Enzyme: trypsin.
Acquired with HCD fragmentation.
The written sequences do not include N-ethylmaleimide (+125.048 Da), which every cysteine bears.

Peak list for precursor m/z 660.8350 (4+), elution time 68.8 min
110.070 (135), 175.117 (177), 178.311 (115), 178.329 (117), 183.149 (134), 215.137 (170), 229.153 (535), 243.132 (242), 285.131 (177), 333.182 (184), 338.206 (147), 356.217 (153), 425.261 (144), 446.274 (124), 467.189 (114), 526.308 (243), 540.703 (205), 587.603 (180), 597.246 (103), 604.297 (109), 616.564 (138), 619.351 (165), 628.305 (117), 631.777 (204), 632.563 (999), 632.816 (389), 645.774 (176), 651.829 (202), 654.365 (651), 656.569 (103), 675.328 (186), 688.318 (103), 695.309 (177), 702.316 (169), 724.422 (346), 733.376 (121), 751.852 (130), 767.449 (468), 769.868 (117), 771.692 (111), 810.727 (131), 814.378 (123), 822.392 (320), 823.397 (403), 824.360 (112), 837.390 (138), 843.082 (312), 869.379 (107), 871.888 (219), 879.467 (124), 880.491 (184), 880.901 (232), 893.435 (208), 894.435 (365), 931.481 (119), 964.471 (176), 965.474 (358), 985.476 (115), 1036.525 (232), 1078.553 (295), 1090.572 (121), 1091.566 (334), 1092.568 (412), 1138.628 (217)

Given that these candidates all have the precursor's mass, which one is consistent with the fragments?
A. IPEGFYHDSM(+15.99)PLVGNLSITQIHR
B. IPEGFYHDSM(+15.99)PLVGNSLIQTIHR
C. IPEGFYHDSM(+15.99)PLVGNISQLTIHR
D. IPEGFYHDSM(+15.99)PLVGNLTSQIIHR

Candidate B, IPEGFYHDSM(+15.99)PLVGNSLIQTIHR.

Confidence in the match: very high
What each peak is: 175.117 = y1, 425.261 = y3, 526.308 = y4, 654.365 = y5, 767.449 = y6, 1138.628 = y10, 619.351 = y11++, 724.422 = y13++, 810.727 = y21+++, 843.082 = y22+++, 632.563 = y22++++, 597.246 = b10++, 645.774 = b11++, 702.316 = b12++, 751.852 = b13++, 837.390 = b15++, 880.901 = b16++, 871.888 = b16-H2O++, 985.476 = b18-NH3++, 183.149 = a2, 110.070 = Imm-H, 632.816 = y22++++ 13C